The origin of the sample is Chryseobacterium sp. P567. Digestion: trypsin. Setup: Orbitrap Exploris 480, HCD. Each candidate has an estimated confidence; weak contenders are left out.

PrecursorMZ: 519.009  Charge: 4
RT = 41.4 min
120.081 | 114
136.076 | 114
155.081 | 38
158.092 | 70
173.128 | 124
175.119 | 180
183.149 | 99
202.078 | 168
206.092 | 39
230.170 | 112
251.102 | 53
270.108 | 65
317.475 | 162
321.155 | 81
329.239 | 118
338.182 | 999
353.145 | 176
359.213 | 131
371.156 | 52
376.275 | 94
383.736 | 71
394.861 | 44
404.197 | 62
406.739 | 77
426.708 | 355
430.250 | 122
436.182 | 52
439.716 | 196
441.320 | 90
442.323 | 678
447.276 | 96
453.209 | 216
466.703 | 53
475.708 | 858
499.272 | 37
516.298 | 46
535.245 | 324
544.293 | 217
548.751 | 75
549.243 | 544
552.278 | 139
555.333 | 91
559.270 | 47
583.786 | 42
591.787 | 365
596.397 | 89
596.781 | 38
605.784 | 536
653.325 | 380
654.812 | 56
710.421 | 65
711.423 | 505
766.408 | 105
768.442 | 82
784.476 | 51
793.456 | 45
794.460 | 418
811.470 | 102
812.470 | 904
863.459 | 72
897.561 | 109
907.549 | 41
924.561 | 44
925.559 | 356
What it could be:
* [TMT6plex]-EANPGVDFLPLTVDYR, carrying a calcium ion in place of two protons (+37.947 Da) at an undetermined site - very likely
Neutral mass: 2072.007 Da
Peak assignments:
Imm-F	120.081
Imm-Y	136.076
y1-NH3	158.092
y1	175.119
whole tag	230.170
y2-NH3	321.155
y2	338.182
b1	359.213
b2	430.250
y3-NH3	436.182
y3	453.209
a3	516.298
b3	544.293
y4	552.278
y5	653.325
y6	766.408
y7	863.459